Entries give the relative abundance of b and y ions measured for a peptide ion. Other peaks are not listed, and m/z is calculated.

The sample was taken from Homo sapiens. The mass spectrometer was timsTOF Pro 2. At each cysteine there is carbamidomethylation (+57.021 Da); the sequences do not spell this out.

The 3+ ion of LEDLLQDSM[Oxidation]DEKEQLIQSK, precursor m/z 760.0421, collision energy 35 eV
243.1339|0.585 (b2)
358.1609|0.756 (b3)
362.2034|0.296 (y3)
471.2449|0.730 (b4)
584.3290|0.421 (b5)
712.3876|0.566 (b6)
726.3560|0.434 (y12++)
783.8694|0.487 (y13++)
827.4146|0.638 (b7)
845.4727|0.362 (y7)
847.8987|1.000 (y14++)
904.4407|0.710 (y15++)
960.9828|0.329 (y16++)
1018.4963|0.651 (y17++)
1083.0176|0.395 (y18++)
1364.6726|0.059 (y11)
1566.7316|0.132 (y13)

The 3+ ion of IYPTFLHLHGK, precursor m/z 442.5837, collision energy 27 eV
341.1932|0.611 (y3)
476.7718|1.000 (y8++)
525.2982|0.611 (y9++)
591.3362|0.434 (y5)
622.3235|0.372 (b5)
704.4202|0.363 (y6)
851.4886|0.487 (y7)
952.5363|0.513 (y8)

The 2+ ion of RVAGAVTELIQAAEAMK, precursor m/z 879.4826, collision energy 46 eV
327.2139|0.889 (b3)
478.2330|0.963 (y4)
549.2701|0.766 (y5)
554.3409|0.975 (b6)
620.3073|0.383 (y6)
748.3658|1.000 (y7)
784.4312|0.741 (b8)
897.5153|0.173 (b9)
974.5339|0.864 (y9)
1010.5993|0.469 (b10)
1138.6578|0.556 (b11)
1280.7321|0.593 (b13)
1409.7747|0.457 (b14)
1611.8523|0.247 (b16)

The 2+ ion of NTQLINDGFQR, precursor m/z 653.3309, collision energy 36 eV
303.1775|0.380 (y2)
344.1565|0.963 (b3)
450.2459|0.231 (y3)
457.2405|0.384 (b4)
507.2674|0.625 (y4)
570.3246|0.463 (b5)
622.2944|0.588 (y5)
736.3373|1.000 (y6)
849.4213|0.671 (y7)
962.5054|0.454 (y8)
1090.5640|0.403 (y9)

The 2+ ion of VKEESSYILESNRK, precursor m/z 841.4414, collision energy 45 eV
357.2133|0.522 (b3)
417.2568|0.978 (y3)
486.2558|0.922 (b4)
504.2889|1.000 (y4)
573.2878|0.689 (b5)
633.3315|0.800 (y5)
660.3199|0.711 (b6)
746.4155|0.267 (y6)
823.3832|0.411 (b7)
859.4996|0.589 (y7)
936.4673|0.889 (b8)
1022.5629|0.567 (y8)
1049.5514|0.256 (b9)
1109.5950|0.511 (y9)
1178.5940|0.667 (b10)
1196.6270|0.778 (y10)
1325.6696|0.378 (y11)
1454.7122|0.100 (y12)

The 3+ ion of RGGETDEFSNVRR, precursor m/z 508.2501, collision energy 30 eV
400.1939|0.595 (b4)
454.2408|0.587 (y7++)
501.2416|0.428 (b5)
511.7543|0.841 (y8++)
562.2782|1.000 (y9++)
616.2686|0.929 (b6)
683.8209|0.468 (y12++)
745.3111|0.889 (b7)
778.4318|0.310 (y6)
892.3795|0.428 (b8)
907.4744|0.460 (y7)
979.4116|0.198 (b9)

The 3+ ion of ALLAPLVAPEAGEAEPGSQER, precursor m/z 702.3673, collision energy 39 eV
298.2125|0.339 (b3)
337.1668|0.620 (y6++)
369.2496|0.474 (b4)
466.3024|0.297 (b5)
519.2521|0.391 (y4)
576.2736|0.365 (y5)
579.3865|0.135 (b6)
673.3264|1.000 (y6)
678.4549|0.448 (b7)
678.8049|0.438 (y13++)
714.3235|0.526 (y14++)
749.4920|0.719 (b8)
802.3690|0.495 (y7)
820.3997|0.312 (y16++)
846.5447|0.208 (b9)
868.9261|0.380 (y17++)
873.4061|0.396 (y8)
904.4447|0.411 (y18++)
975.5873|0.224 (b10)
1002.4487|0.240 (y9)
1046.6245|0.479 (b11)
1059.4701|0.094 (y10)
1103.6459|0.245 (b12)
1130.5072|0.208 (y11)
1232.6885|0.099 (b13)
1259.5498|0.495 (y12)
1356.6027|0.099 (y13)
1427.6398|0.198 (y14)

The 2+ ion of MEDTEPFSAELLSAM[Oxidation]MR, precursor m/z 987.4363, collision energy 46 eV
261.0904|0.720 (b2)
376.1173|0.880 (b3)
453.1948|1.000 (y3)
477.1650|0.540 (b4)
524.2319|0.580 (y4)
606.2076|0.760 (b5)
611.2640|0.600 (y5)
703.2603|0.800 (b6)
724.3480|0.510 (y6)
837.4321|0.670 (y7)
850.3287|0.770 (b7)
937.3608|0.480 (b8)
966.4747|0.580 (y8)
1008.3979|0.660 (b9)
1037.5118|0.460 (y9)
1124.5438|0.660 (y10)
1137.4404|0.200 (b10)
1250.5245|0.220 (b11)
1271.6123|0.330 (y11)
1363.6086|0.410 (b12)
1368.6650|0.830 (y12)
1450.6406|0.350 (b13)
1497.7076|0.450 (y13)

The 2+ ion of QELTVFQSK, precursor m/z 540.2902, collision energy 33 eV
234.1448|0.740 (y2)
258.1085|0.740 (b2)
371.1925|0.267 (b3)
509.2718|0.420 (y4)
608.3402|0.267 (y5)
709.3879|1.000 (y6)
822.4720|0.519 (y7)
933.4677|0.290 (b8)
951.5146|0.145 (y8)

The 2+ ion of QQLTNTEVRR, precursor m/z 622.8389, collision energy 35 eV
430.2885|0.873 (y3)
774.4217|0.282 (y6)
875.4694|0.535 (y7)
988.5534|0.704 (y8)
1070.5590|1.000 (b9)
1116.6119|0.986 (y9)

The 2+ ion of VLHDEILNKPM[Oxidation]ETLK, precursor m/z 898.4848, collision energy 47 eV
594.2882|0.563 (b5)
707.3723|0.896 (b6)
734.3753|0.770 (y6)
820.4564|1.000 (b7)
862.4703|0.793 (y7)
934.4993|0.448 (b8)
1202.6813|0.563 (y10)
1435.7250|0.230 (b12)
1583.8098|0.621 (y13)

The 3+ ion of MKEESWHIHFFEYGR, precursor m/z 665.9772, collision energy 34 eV
260.1427|0.261 (b2)
389.1853|0.441 (b3)
395.2037|0.537 (y3)
478.2247|0.484 (y7++)
518.2279|0.218 (b4)
521.2448|0.410 (b8++)
534.7667|0.319 (y8++)
589.7742|0.202 (b9++)
671.3148|0.511 (y5)
696.3358|0.452 (y10++)
791.3392|0.250 (b6)
804.3731|0.340 (y12++)
818.3832|1.000 (y6)
868.8944|0.426 (y13++)
928.3982|0.330 (b7)
932.9419|0.580 (y14++)
955.4421|0.388 (y7)
1041.4822|0.165 (b8)
1068.5261|0.362 (y8)
1205.5851|0.255 (y9)

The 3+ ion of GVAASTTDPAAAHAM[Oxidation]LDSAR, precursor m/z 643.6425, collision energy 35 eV
228.1343|0.335 (b3)
333.1881|0.308 (y3)
561.2991|0.385 (y5)
575.7780|0.385 (b13++)
611.2966|0.330 (b14++)
613.8010|0.703 (y12++)
671.3145|1.000 (y13++)
721.8383|0.747 (y14++)
741.3563|0.588 (b16++)
772.3621|0.923 (y15++)
779.3716|0.467 (y7)
815.8781|0.511 (y16++)
851.3967|0.264 (y17++)
877.9044|0.445 (b19++)
886.9152|0.319 (y18++)
916.4305|0.187 (y8)
987.4677|0.291 (y9)
1058.5048|0.500 (y10)
1129.5419|0.214 (y11)
1226.5946|0.209 (y12)
1341.6216|0.099 (y13)

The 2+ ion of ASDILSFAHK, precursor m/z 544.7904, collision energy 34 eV
274.1034|0.136 (b3)
284.1717|0.402 (y2)
387.1874|0.461 (b4)
502.2773|0.674 (y4)
589.3093|0.385 (y5)
702.3933|1.000 (y6)
734.3719|0.296 (b7)
815.4774|0.408 (y7)
930.5043|0.527 (y8)
1017.5364|0.396 (y9)